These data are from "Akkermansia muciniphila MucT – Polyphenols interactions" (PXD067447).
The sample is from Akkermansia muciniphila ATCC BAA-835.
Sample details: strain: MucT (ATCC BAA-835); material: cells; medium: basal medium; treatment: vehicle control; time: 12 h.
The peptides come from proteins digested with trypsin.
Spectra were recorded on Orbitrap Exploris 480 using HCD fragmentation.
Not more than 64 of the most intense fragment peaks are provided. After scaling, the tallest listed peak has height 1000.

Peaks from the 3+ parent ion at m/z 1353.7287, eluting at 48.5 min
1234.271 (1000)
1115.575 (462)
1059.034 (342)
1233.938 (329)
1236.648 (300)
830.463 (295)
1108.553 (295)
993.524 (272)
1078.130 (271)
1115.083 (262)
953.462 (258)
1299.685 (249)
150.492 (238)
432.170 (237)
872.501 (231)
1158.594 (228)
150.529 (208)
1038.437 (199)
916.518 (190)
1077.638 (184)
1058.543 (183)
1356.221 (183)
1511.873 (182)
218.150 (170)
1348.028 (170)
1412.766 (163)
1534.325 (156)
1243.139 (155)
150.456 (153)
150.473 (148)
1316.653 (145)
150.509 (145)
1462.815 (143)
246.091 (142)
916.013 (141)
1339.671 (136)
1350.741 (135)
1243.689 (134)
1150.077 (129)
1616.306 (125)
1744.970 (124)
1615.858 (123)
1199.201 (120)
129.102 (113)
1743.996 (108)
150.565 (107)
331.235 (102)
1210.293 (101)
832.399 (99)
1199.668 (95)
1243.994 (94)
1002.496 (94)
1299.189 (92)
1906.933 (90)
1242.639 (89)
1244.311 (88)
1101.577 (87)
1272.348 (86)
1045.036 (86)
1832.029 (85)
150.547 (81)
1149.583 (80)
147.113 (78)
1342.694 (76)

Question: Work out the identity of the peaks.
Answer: 147.11 [y1 +K], 218.15 [y2 +A], 331.24 [y3 +I], 830.46 [y8], 993.52 [y9 +Y], 1108.55 [y10 +D], 1236.65 [y11 +K], 1462.82 [y13 +LI], 1744.00 [y16 +PAI], 872.50 [y16 2+], 916.01 [y17 2+ +S], 1077.64 [y20 2+ +PLI], 246.09 [b2 +MN], 432.17 [b3 +W], 1038.44 [b8], 832.40 [b13 2+], 953.46 [b15 2+ +IE], 1058.54 [b17 2+ +PL], 1115.08 [b18 2+ +I], 1158.59 [b19 2+ +S], 1242.64 [b21 2+ +PA], 1299.19 [b22 2+ +I], 129.10 [y1-H2O], 1149.58 [b19-H2O 2+], 1150.08 [b19-NH3 2+], 916.52 [y17 2+ iso1], 1115.58 [b18 2+ iso1], 1243.14 [b21 2+ iso1], 1299.69 [b22 2+ iso1]

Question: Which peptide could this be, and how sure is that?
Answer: MNWFKTDDIRIQDIEPLISPAILIKDYPATTEIAK
Conf.: 0.99

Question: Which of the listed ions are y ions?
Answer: y1, y2, y3, y8, y9, y10, y11, y13, y16, y17 and y20.

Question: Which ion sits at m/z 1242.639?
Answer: The peak at m/z 1242.639 is b21 2+: the first 21 residues (MNWFKTDDIRIQDIEPLISPA), charge 2+.

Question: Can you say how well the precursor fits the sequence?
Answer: A theoretical m/z of 1353.7219 puts the error at +5.0 ppm.

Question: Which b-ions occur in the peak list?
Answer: b2, b3, b8, b13, b15, b17, b18, b19, b21 and b22.